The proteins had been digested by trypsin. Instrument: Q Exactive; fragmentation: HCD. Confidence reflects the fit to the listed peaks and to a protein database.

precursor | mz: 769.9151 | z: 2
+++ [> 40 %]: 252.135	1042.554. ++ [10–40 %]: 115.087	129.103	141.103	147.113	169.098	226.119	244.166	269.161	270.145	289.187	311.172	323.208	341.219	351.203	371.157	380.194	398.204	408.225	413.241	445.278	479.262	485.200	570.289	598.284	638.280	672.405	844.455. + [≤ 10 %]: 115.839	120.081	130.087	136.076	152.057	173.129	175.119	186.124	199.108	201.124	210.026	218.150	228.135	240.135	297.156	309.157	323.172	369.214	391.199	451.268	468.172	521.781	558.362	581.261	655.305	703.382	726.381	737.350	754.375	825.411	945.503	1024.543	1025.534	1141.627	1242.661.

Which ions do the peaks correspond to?
| m/z | ion |
|---|---|
| 147.113 | y1 +K |
| 218.150 | y2 +A |
| 289.187 | y3 +A |
| 445.278 | y5 +GV |
| 558.362 | y6 +I |
| 672.405 | y7 +N |
| 844.455 | y9 +GD |
| 945.503 | y10 +T |
| 1042.554 | y11 +P |
| 521.781 | y11++ |
| 1141.627 | y12 +V |
| 1242.661 | y13 +T |
| 226.119 | b3 +GAP |
| 297.156 | b4 +A |
| 398.204 | b5 +T |
| 129.103 | y1-H2O |
| 130.087 | y1-NH3 |
| 201.124 | y2-NH3 |
| 1024.543 | y11-H2O |
| 1025.534 | y11-NH3 |
| 380.194 | b5-H2O |
| 479.262 | b6-H2O |
| 269.161 | a4 |
| 228.135 | GVA internal |
| 240.135 | APA internal |
| 252.135 | PAT-H2O internal |
| 270.145 | PAT internal |
| 341.219 | IGVA internal |
| 369.214 | PATV internal |
| 371.157 | PTGD internal |
| 485.200 | PTGDN internal |
| 598.284 | PTGDNI internal |

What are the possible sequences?
1. GAPATVPTGDNIGVAAK | 99%